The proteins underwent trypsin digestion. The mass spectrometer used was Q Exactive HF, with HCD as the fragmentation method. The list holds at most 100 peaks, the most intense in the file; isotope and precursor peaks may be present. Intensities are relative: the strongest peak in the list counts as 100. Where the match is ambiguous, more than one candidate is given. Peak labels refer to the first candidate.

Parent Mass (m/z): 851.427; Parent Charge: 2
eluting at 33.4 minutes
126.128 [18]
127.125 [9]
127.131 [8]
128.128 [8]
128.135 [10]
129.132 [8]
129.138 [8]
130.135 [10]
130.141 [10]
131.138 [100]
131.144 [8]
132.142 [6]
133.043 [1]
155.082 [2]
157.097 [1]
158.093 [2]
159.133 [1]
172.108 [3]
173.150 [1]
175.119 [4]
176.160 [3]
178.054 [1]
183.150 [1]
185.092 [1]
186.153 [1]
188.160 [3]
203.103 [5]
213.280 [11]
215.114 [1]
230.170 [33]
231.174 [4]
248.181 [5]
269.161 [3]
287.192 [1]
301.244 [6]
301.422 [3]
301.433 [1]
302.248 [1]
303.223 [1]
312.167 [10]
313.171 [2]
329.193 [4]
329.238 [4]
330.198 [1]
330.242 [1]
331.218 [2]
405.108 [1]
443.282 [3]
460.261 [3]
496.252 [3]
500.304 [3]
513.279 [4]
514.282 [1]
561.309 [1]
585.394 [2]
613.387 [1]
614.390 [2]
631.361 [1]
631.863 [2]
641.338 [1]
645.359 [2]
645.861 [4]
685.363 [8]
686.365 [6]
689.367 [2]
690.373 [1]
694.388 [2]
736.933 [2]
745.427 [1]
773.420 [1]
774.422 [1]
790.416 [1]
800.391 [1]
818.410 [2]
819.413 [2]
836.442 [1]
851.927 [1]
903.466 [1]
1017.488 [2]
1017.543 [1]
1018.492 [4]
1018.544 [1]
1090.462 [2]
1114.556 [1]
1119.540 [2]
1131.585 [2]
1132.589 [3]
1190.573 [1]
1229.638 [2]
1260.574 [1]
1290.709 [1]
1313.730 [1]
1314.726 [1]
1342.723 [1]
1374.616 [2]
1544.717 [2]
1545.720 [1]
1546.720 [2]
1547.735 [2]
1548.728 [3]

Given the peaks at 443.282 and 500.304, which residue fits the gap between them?
Gap 57.022: glycine (G), residue mass 57.021.

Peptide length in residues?
A total of 14 residues.

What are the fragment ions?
[(126.128, "reporter ion"), (127.125, "reporter ion"), (127.131, "reporter ion"), (128.128, "reporter ion"), (128.135, "reporter ion"), (129.132, "reporter ion"), (129.138, "reporter ion"), (130.135, "reporter ion"), (130.141, "reporter ion"), (131.138, "reporter ion"), (131.144, "reporter ion"), (132.142, "reporter ion iso1"), (133.043, "imm C(cam)"), (158.093, "y1-NH3"), (175.119, "y1"), (215.114, "y2-NH3"), (230.170, "whole tag"), (231.174, "whole tag iso1"), (301.244, "a1"), (302.248, "a1 iso1"), (312.167, "y3-NH3"), (313.171, "y3-NH3 iso1"), (329.193, "y3"), (329.238, "b1"), (330.198, "y3 iso1"), (330.242, "b1 iso1"), (405.108, "C[+57.0215]ED internal"), (443.282, "b2"), (496.252, "y5-NH3"), (500.304, "b3"), (513.279, "y5"), (514.282, "y5 iso1"), (585.394, "a4"), (613.387, "b4"), (685.363, "y7"), (686.365, "y7 iso1"), (745.427, "a5"), (773.420, "b5"), (774.422, "b5 iso1"), (800.391, "y8"), (1017.488, "b7")]

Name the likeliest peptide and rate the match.
- [+229.1629]-VNGLC[+57.0215]EDTAPSPGR (99%)

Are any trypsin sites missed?
It has none.

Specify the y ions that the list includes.
y1, y3, y5, y7 and y8.

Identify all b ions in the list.
b1, b2, b3, b4, b5 and b7.

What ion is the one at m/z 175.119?
m/z 175.119 is identified as y1, representing the last residue (R), charge 1+.